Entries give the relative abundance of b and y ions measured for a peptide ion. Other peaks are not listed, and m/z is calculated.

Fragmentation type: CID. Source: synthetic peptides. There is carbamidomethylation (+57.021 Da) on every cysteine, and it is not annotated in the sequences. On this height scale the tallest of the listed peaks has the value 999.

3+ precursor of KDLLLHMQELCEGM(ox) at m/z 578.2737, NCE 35
{166.05, 42} = y1,{179.11, 1} = b3++,{223.07, 126} = y2,{244.13, 5} = b2,
{292.19, 1} = b5++,{352.12, 54} = y3,{357.21, 4} = b3,{360.72, 7} = b6++,
{426.24, 4} = b7++,{470.30, 17} = b4,{490.27, 20} = b8++,{512.15, 96} = y4,
{554.79, 63} = b9++,{583.38, 16} = b5,{611.34, 239} = b10++,{625.23, 22} = y5,
{632.26, 8} = y10++,{688.80, 6} = y11++,{691.35, 414} = b11++,{720.44, 24} = b6,
{745.35, 12} = y12++,{754.27, 12} = y6,{755.87, 741} = b12++,{784.38, 999} = b13++,
{802.86, 45} = y13++,{851.48, 8} = b7,{882.33, 12} = y7,{979.54, 6} = b8,
{1013.37, 1} = y8,{1108.58, 4} = b9,{1150.43, 1} = y9,{1221.67, 7} = b10,
{1263.52, 1} = y10,{1381.70, 1} = b11

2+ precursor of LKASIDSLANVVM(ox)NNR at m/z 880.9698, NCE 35
{289.16, 25} = y2,{313.22, 30} = b3,{400.26, 39} = b4,{403.20, 114} = y3,
{450.26, 17} = b9++,{467.23, 30} = y8++,{507.28, 26} = b10++,{513.34, 104} = b5,
{550.24, 295} = y4,{567.29, 30} = y10++,{606.35, 15} = b12++,{628.37, 353} = b6,
{649.31, 474} = y5,{681.35, 32} = y12++,{715.40, 141} = b7,{724.86, 21} = y13++,
{736.89, 27} = b14++,{748.38, 232} = y6,{760.38, 62} = y14++,{824.43, 166} = y15++,
{828.48, 520} = b8,{862.42, 999} = y7,{899.52, 267} = b9,{933.46, 719} = y8,
{1013.56, 145} = b10,{1046.54, 256} = y9,{1112.63, 398} = b11,{1133.57, 719} = y10,
{1211.70, 305} = b12,{1248.60, 507} = y11,{1358.73, 94} = b13,{1361.68, 141} = y12,
{1448.72, 205} = y13,{1472.78, 41} = b14,{1519.75, 336} = y14,{1586.82, 57} = b15

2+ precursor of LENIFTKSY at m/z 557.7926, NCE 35
{182.08, 129} = y1,{243.13, 232} = b2,{269.11, 215} = y2,{357.18, 282} = b3,
{397.21, 153} = y3,{436.73, 31} = y7++,{467.26, 74} = b8++,{470.26, 314} = b4,
{498.26, 271} = y4,{501.25, 26} = y8++,{617.33, 129} = b5,{645.32, 999} = y5,
{718.38, 111} = b6,{758.41, 155} = y6,{846.47, 231} = b7,{872.45, 651} = y7,
{933.50, 319} = b8,{1001.49, 41} = y8

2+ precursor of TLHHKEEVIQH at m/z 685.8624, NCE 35
{215.14, 3} = b2,{284.14, 40} = y2,{309.18, 3} = b5++,{352.20, 148} = b3,
{397.22, 78} = y3,{487.76, 20} = b8++,{489.26, 82} = b4,{496.29, 66} = y4,
{510.27, 188} = y8++,{544.30, 80} = b9++,{578.80, 999} = y9++,{608.33, 220} = b10++,
{617.35, 230} = b5,{625.33, 113} = y5,{635.34, 126} = y10++,{754.37, 92} = y6,
{875.44, 76} = b7,{882.47, 194} = y7,{974.51, 197} = b8,{1019.53, 429} = y8,
{1087.59, 328} = b9,{1156.59, 23} = y9,{1215.65, 471} = b10

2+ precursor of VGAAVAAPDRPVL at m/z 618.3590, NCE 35
{228.13, 19} = b3,{231.17, 1} = y2,{299.17, 150} = b4,{328.22, 35} = y3,
{348.71, 2} = y6++,{384.22, 9} = y7++,{398.24, 202} = b5,{419.74, 1} = y8++,
{454.75, 5} = b10++,{469.28, 251} = b6,{484.32, 23} = y4,{503.28, 38} = b11++,
{504.80, 7} = y10++,{540.31, 447} = b7,{552.81, 249} = b12++,{568.82, 5} = y12++,
{599.35, 10} = y5,{637.37, 12} = b8,{696.40, 999} = y6,{752.39, 11} = b9,
{767.44, 545} = y7,{838.48, 763} = y8,{908.49, 83} = b10,{937.55, 153} = y9,
{1005.55, 3} = b11,{1008.58, 22} = y10,{1079.62, 3} = y11,{1104.62, 4} = b12,
{1136.64, 2} = y12